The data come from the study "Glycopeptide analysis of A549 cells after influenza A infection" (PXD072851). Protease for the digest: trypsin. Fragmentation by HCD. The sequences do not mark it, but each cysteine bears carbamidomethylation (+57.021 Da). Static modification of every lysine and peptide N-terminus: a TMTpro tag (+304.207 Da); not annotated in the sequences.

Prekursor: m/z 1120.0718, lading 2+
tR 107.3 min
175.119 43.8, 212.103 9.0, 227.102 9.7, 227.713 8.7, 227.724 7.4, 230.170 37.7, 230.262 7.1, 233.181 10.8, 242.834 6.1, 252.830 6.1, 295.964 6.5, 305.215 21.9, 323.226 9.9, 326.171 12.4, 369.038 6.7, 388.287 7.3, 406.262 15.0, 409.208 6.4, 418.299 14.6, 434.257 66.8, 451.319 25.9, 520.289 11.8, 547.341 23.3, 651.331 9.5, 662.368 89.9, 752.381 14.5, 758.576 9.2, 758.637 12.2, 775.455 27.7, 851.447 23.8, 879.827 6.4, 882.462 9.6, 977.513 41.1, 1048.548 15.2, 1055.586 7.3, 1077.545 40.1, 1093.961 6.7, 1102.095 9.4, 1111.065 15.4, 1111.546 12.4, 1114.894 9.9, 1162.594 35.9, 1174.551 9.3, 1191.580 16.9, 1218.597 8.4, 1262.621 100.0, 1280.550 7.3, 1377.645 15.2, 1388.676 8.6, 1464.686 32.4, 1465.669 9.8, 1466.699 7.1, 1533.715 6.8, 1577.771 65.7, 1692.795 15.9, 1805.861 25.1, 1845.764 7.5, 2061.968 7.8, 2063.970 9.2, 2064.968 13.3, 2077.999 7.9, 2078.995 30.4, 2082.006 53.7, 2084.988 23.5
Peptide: ELDLSDANPEVTMTMLR, 99%
Modified residues: only the fixed ones; Elemental formula: C88[13C]7H160N22[15N]2O33S2; Error: +4.2 ppm; Matched intensity: 66%; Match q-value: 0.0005; Protein: Rabankyrin-5 (ANKFY1, Q9P2R3); Location: 103-119; Precursor neutral mass: 2238.129 Da
Fragment assignments:
mz,ion
175.119,y1
520.289,y4
651.331,y5
752.381,y6
851.447,y7
1077.545,y9
1191.580,y10
1262.621,y11
1377.645,y12
1464.686,y13
1577.771,y14
1692.795,y15
1805.861,y16
434.257,b1
547.341,b2
662.368,b3
775.455,b4
977.513,b6
1048.548,b7
1162.594,b8
1388.676,b10
1174.551,y10-NH3
406.262,a1
1111.065,parent-H2O++
1111.546,parent-NH3++
212.103,int. NP
227.102,int. PE
326.171,int. PEV
305.215,intact tag